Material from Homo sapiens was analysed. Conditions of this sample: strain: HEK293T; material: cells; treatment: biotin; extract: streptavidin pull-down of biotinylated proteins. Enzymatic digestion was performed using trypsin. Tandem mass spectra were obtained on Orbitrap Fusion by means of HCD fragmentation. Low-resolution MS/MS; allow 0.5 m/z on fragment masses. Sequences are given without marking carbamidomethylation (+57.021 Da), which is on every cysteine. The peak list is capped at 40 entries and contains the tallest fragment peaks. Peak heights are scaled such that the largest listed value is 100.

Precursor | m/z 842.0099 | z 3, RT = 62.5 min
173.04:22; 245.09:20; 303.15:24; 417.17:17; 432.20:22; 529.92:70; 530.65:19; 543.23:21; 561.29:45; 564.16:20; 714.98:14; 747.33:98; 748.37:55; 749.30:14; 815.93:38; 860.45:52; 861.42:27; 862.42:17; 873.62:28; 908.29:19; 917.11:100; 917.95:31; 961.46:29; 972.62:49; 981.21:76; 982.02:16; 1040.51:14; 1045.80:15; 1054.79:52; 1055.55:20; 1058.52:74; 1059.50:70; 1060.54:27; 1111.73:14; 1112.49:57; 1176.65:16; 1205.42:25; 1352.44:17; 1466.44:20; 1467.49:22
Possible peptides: {"GDEDFQSDSDSFNPTLWEEQR + a sodium ion in place of a proton (+21.982 Da) (site open)": "90%"}
Source protein: Leucine-rich repeat-containing protein 7 (LRRC7, Q96NW7) | Location: 433-453 | Organism: Homo sapiens | Observed mass: 2523.008 Da
Fragment annotation:
173.04,b2
303.15,y2
417.17,b4
432.20,y3
529.92,y8^2
543.23,y4-H2O
561.29,y4
564.16,b5
747.33,y5
748.37,y5 isotope
815.93,y13^2
860.45,y6
861.42,y6 isotope
873.62,y14^2
917.11,y15^2
961.46,y7
981.21,y16^2 or b9
1040.51,y8-H2O
1054.79,y17^2
1058.52,y8
1111.73,b19^2 or y18^2
1176.65,y19^2
1205.42,b11
1352.44,b12
1466.44,b13
1467.49,b13 isotope